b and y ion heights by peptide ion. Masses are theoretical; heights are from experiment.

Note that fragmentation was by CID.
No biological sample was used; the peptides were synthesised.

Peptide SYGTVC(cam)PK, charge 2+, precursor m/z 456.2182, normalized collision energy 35
244.166 ; intensité 7 y2 | 251.103 ; intensité 31 b2 | 252.136 ; intensité 3 y4(2+) | 308.124 ; intensité 5 b3 | 404.196 ; intensité 11 y3
409.172 ; intensité 9 b4 | 412.702 ; intensité 3 y7(2+) | 503.265 ; intensité 14 y4 | 508.240 ; intensité 3 b5 | 604.312 ; intensité 7 y5
661.334 ; intensité 100 y6 | 668.271 ; intensité 5 b6

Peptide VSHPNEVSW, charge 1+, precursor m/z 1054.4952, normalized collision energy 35
324.167 ; intensité 3 b3 | 520.240 ; intensité 2 y4 | 535.262 ; intensité 5 b5 | 634.283 ; intensité 3 y5 | 664.305 ; intensité 31 b6
731.336 ; intensité 87 y6 | 763.373 ; intensité 100 b7 | 850.405 ; intensité 83 b8 | 868.395 ; intensité 35 y7 | 955.427 ; intensité 3 y8

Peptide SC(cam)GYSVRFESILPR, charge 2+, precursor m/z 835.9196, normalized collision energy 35
248.070 ; intensité 2 b2 | 272.172 ; intensité 16 y2 | 305.091 ; intensité 6 b3 | 385.256 ; intensité 13 y3 | 405.682 ; intensité 1 b7(2+)
431.245 ; intensité 2 y7(2+) | 468.155 ; intensité 4 b4 | 479.216 ; intensité 1 b8(2+) | 498.340 ; intensité 9 y4 | 509.296 ; intensité 5 y8(2+)
543.737 ; intensité 6 b9(2+) | 555.187 ; intensité 4 b5 | 558.830 ; intensité 5 y9(2+) | 585.372 ; intensité 100 y5 | 587.253 ; intensité 7 b10(2+)
602.346 ; intensité 7 y10(2+) | 643.795 ; intensité 3 b11(2+) | 654.255 ; intensité 4 b6 | 683.878 ; intensité 15 y11(2+) | 712.388 ; intensité 29 y12(2+)
714.414 ; intensité 18 y6 | 748.864 ; intensité 4 b13(2+) | 792.404 ; intensité 18 y13(2+) | 810.356 ; intensité 29 b7 | 861.483 ; intensité 45 y7
957.425 ; intensité 13 b8 | 1017.584 ; intensité 2 y8 | 1086.467 ; intensité 81 b9 | 1116.652 ; intensité 3 y9 | 1173.499 ; intensité 13 b10
1203.684 ; intensité 2 y10 | 1286.583 ; intensité 28 b11 | 1366.748 ; intensité 1 y11 | 1399.667 ; intensité 69 b12 | 1496.720 ; intensité 12 b13

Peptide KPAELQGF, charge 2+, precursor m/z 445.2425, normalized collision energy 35
166.086 ; intensité 44 y1 | 223.108 ; intensité 65 y2 | 226.155 ; intensité 8 b2 | 297.192 ; intensité 7 b3 | 334.192 ; intensité 9 b6(2+)
351.166 ; intensité 10 y3 | 362.703 ; intensité 10 b7(2+) | 426.235 ; intensité 38 b4 | 464.250 ; intensité 16 y4 | 539.319 ; intensité 34 b5
593.293 ; intensité 5 y5 | 664.330 ; intensité 4 y6 | 667.377 ; intensité 100 b6 | 724.399 ; intensité 40 b7 | 761.383 ; intensité 2 y7